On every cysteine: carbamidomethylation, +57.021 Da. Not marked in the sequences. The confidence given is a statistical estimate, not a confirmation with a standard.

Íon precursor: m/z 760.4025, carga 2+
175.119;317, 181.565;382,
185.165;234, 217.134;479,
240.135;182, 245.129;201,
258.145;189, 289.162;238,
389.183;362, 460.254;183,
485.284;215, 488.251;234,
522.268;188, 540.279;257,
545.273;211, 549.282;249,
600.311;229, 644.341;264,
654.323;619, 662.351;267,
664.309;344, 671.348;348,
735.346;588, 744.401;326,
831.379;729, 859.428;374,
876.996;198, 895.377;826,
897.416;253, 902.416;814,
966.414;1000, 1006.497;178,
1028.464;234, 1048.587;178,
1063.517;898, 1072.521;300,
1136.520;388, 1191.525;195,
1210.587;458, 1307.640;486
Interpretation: VIPFGFDANVVGER
Match confidence: 99%
Modifications: none | Chemical formula: C70H106N18O20 | Calculated mass: 1518.7831 Da | Precursor error: +4.8 ppm | Explained intensity: 28% | Bond coverage: 8 of 13 | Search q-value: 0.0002 | Organism: Saccharomyces cerevisiae | Measured neutral mass: 1518.790 Da
Marked peaks: y1 +R = 175.119, y4 +VGE = 460.254, y7 +ANV = 744.401, y8 +D = 859.428, y9 +F = 1006.497, y10 +G = 1063.517, y11 +F = 1210.587, y12 +P = 1307.640, y12^2 = 654.323, a2 = 185.165

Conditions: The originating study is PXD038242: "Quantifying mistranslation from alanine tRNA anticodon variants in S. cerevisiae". The origin of the sample is Saccharomyces cerevisiae. The study measures how much alanine is wrongly incorporated into yeast proteins when cells express one of 57 alanine tRNAs with altered anticodons. Each strain carries a single-copy plasmid with one tRNA variant under doxycycline induction, and the proteome is analysed by LC-MS/MS to detect substitutions of the codon-specified amino acid by alanine. Sample conditions: material: cells; medium: medium lacking leucine and uracil. The peptides result from digestion with trypsin. Instrument: Orbitrap Eclipse (fragmentation by HCD).